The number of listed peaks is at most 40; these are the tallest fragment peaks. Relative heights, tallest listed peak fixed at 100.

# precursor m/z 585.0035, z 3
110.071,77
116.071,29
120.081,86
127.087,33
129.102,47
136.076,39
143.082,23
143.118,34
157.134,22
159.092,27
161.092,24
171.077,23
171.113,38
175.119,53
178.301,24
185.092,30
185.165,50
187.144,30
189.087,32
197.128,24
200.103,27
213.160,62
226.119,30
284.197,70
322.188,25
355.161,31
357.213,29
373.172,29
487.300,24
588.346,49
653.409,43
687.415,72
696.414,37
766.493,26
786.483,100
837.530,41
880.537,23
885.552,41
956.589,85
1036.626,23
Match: unassigned

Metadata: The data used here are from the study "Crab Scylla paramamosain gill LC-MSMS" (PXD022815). Origin (species): Scylla paramamosain. Cleavage enzyme: trypsin. The fragmentation method was HCD, and the measurements were made on Orbitrap Fusion Lumos.